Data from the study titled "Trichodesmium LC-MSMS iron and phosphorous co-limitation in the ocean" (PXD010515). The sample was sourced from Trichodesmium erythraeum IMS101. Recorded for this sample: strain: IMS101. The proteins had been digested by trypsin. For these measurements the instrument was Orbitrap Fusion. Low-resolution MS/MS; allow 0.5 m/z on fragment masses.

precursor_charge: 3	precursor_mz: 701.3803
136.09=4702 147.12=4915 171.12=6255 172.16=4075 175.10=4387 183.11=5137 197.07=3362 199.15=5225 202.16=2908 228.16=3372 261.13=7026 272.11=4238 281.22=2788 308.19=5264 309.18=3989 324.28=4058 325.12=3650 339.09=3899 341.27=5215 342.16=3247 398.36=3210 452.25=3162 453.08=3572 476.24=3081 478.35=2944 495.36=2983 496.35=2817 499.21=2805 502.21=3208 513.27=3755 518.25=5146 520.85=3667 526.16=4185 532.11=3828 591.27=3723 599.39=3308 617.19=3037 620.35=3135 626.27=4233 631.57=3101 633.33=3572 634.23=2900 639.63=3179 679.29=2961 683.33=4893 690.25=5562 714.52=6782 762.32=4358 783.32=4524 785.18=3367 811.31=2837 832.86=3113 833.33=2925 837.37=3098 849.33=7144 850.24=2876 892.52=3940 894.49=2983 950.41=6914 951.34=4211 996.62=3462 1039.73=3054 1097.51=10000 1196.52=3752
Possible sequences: {"GKLPIIGVGGIFTSEDAWNK": 0.99}
Formula: C97H152N24O28
Error: -0.8 ppm
Intensity explained: 25%
Bonds covered: 10 of 19
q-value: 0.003
From protein: Dihydroorotate dehydrogenase (quinone) (pyrD, Q113R9)
Location: 309-328
Organism: Trichodesmium erythraeum
Peak annotations: 147.12 y1 | 261.13 y2 | 281.22 b3-H2O | 518.25 y4 | 633.33 y5 | 679.29 b7 | 762.32 y6 | 849.33 y7 | 850.24 y7 isotope | 892.52 b10 | 950.41 y8 | 951.34 y8 isotope | 1097.51 y9